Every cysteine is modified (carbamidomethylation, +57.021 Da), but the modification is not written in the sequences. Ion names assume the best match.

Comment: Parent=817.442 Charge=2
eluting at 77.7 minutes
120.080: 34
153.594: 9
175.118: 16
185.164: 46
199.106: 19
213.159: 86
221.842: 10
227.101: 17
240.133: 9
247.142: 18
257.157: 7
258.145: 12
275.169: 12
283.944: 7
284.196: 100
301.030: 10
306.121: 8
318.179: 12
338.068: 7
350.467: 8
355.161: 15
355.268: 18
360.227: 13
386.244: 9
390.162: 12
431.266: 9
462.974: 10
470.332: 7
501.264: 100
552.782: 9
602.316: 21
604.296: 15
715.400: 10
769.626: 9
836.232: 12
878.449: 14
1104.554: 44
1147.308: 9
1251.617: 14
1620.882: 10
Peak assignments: b3 at 284.196, y4 at 501.264, b2 at 213.159, a2 at 185.164, y9 at 1104.554, imm F at 120.080, y5 at 602.316, int(TP) at 199.106, int(VF) at 247.142, int(PE) at 227.101, int(PEYLT) at 604.296, int(PEQ) at 355.161, y7 at 878.449, y10 at 1251.617, int(PEY) at 390.162, int(AVF) at 318.179, y2-17 at 258.145, y2 at 275.169, y6 at 715.400, int(LAVF) at 431.266, y9^2 at 552.782
ID: VLAVFPEYLTPEQK
P(correct): 99%
Other contenders: none in contention
Mods: none
Chemical formula: C78H120N16O22
Calculated monoisotopic mass: 1632.8763 Da
Matched intensity: 77%
Backbone bonds with an ion: 9 of 13
Order not fixed by the main ion series: V1-L2, P6-E7, P11-E12, Q13-K14

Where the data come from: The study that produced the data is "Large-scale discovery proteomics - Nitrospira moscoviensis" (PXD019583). The sample under study is from Nitrospira moscoviensis. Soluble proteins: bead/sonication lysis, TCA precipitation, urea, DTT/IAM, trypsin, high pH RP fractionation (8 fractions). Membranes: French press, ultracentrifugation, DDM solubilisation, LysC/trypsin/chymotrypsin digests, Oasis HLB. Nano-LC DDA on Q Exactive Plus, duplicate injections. Experimental condition: run type: fraction series; strain: M-1; genome: NZ_CP011801.1; material: cells; medium: NOB mineral salts medium with nitrite; setting: membrane bioreactor, steady state; extract: soluble protein fraction, high pH reversed-phase fractionated; fraction: high pH fraction 8. The protein sample was treated with trypsin for digestion.